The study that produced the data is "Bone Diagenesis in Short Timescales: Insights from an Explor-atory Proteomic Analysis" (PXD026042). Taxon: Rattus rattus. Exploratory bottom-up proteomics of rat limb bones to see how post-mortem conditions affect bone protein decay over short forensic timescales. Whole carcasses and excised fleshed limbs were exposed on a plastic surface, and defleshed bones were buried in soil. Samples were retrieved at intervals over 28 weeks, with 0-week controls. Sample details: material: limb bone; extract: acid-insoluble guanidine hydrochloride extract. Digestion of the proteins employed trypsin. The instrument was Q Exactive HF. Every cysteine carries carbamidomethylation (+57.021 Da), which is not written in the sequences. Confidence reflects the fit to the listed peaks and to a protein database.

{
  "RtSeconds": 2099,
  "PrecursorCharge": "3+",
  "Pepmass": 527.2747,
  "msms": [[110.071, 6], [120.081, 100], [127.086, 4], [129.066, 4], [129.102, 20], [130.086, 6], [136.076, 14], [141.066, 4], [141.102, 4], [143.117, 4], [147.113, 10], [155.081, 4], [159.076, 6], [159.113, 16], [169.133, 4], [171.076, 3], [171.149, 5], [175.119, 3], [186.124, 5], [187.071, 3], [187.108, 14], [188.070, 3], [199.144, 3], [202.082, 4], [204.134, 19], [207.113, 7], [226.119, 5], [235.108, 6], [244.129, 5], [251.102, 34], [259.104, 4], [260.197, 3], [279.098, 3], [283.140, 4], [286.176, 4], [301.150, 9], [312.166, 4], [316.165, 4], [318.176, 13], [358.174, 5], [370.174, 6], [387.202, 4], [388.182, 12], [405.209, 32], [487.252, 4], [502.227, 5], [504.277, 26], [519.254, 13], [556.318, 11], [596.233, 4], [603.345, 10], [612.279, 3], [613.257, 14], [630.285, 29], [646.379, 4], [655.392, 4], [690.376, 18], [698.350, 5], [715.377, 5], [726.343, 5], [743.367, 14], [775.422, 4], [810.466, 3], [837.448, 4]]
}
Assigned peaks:
- 147.113: y1+ +K
- 204.134: y2+ +G
- 318.176: y3+ +N
- 405.209: y4+ +S
- 504.277: y5+ +V
- 603.345: y6+ +V
- 690.376: y7+ +S
- 837.448: y8+ +F
- 244.129: b2+ +KD
- 358.174: b3+ +N
- 502.227: b5+ +SG
- 630.285: b6+ +Q
- 743.367: b7+ +I
- 129.102: y1-H2O+
- 130.086: y1-NH3+
- 186.124: y2-H2O+
- 187.108: y2-NH3+
- 301.150: y3-NH3+
- 387.202: y4-H2O+
- 388.182: y4-NH3+
- 487.252: y5-NH3+
- 226.119: b2-H2O+
- 171.076: b3-NH3++
- 612.279: b6-H2O+
- 613.257: b6-NH3+
- 726.343: b7-NH3+
- 715.377: a7+
- 171.149: int(VV-CO)
- 199.144: int(VV)
- 202.082: int(NS)
- 207.113: int(FS-CO)
- 235.108: int(FS)
- 259.104: int(NSG)
- 286.176: int(SVV)
- 120.081: Imm-F
Ranking: {"KDNSGQIFSVVSNGK": "high, 99%"}
PTMs: none
Chemical formula: C67H110N20O24
Calculated monoisotopic mass: 1578.8002 Da
Precursor mass error: +1.3 ppm
Intensity explained: 70%
Cleavages seen: 12 of 14
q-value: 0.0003
Protein match: Thrombospondin-1 (Thbs1, A0A0G2JV24)